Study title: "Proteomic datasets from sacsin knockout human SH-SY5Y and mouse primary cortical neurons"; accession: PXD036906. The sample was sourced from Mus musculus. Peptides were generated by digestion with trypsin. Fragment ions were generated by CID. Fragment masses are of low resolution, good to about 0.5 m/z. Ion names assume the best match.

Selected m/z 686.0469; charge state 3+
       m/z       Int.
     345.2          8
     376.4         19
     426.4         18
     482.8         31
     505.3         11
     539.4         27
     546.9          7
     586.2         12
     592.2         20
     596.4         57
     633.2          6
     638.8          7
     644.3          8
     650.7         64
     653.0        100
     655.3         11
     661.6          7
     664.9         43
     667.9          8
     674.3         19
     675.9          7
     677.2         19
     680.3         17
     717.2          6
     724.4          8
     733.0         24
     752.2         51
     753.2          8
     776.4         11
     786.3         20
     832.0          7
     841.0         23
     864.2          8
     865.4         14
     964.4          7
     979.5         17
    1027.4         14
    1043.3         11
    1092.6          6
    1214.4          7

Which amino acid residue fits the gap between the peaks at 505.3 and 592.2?
The spacing of 86.9 matches serine (S), whose residue mass is 87.0.

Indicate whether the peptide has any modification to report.
Yes (a TMT 6/10/11-plex tag on the N-terminus, carbamidomethylation on C10 and a TMT 6/10/11-plex tag on K13).

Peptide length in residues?
Residues: 13.

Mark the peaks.
  376.4 y_1
  426.4 b_5++
  482.8 b_6++
  505.3 y_2
  539.4 b_7++
  546.9 y_7++
  592.2 y_3
  596.4 b_8++
  653.0 b_9++
  680.3 precursor-H2O+++
  733.0 b_10++
  752.2 y_4
  753.2 y_4 iso1
  776.4 b_11++
  832.0 b_12-H2O++
  841.0 b_12++
  865.4 y_5
  964.4 b_6
  979.5 y_6
  1092.6 y_7

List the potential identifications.
[+229.1629]-NHQELILNIC[+57.0215]SEK[+229.1629]
ID confidence: almost certain
Other possibilities: none found

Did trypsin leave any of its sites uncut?
No site was missed.

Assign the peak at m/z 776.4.
mz=776.4; ion=b_11++; description=the first 11 residues (NHQELILNICS), charge 2+